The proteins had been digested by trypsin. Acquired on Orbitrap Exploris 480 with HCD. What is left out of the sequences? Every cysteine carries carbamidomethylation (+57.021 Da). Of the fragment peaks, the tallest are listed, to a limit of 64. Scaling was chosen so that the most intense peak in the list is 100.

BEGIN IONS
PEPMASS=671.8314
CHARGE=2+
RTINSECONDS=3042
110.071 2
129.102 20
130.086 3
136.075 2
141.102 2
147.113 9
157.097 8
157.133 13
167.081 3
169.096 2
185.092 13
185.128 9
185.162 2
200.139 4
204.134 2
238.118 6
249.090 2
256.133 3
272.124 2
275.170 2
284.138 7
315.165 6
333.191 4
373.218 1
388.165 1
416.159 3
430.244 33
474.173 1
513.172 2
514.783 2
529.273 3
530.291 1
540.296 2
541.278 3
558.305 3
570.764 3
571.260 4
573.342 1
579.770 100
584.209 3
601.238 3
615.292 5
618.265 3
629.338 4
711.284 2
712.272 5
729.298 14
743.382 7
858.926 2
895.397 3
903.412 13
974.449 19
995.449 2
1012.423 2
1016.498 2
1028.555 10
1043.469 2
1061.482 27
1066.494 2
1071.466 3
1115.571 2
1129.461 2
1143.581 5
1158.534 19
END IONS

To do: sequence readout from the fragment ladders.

The precursor m/z of 671.8314 at charge 2+ translates to a neutral mass of 1341.648 Da.

Reading from the C-terminal end, the y series starts at water plus a proton (19.018):
y1 147.113: +128.095 = K
y2 333.191: +186.078 = W
y3 430.244: +97.053 = P
y4 558.305: +128.061 = Q
y5 629.338: +71.033 = A
y6 743.382: +114.044 = N
y7 903.412: +160.030 = C(+57.02)
y8 974.449: +71.037 = A
y9 1061.482: +87.033 = S
y10 1158.534: +97.052 = P
From the last y ion up to MH+: 184.12 = a gap (could be A + L/I, in either order)

Combined: [184.12]PSACNAQPWK. These steps give only the mass of each gap.

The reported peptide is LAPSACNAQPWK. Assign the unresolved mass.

184.12 = LA (calculated 184.121)
The whole peptide comes to 1341.650 Da, against 1341.648 measured.

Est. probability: 99%
Assigned peaks: y(1)-H2O = 129.102, y(1)-NH3 = 130.086, internal AP-CO = 141.102, y(1) = 147.113, internal PS-CO = 157.097, a(2) = 157.133, internal PS-H2O = 167.081, internal AP = 169.096, internal PS = 185.092, b(2) = 185.128, internal PW = 284.138, y(2) = 333.191, internal PSAC = 416.159, y(3) = 430.244, internal CNAQ = 474.173, y(4)-H2O = 540.296, y(4)-NH3 = 541.278, y(4) = 558.305, y(10)-H2O++ = 570.764, y(10)-NH3++ = 571.260, y(10)++ = 579.770, internal PSACNA = 601.238, y(11)++ = 615.292, y(5) = 629.338, y(6) = 743.382, y(7) = 903.412, y(8) = 974.449, y(9)-H2O = 1043.469, y(9) = 1061.482, y(10) = 1158.534
Likely co-fragmented peptide: AKDPNMINALAGK [z=2] - b(2) = 200.139, y(2) = 204.134, y(3) = 275.170, b(3) = 315.165, y(10) = 1028.555, y(11) = 1143.581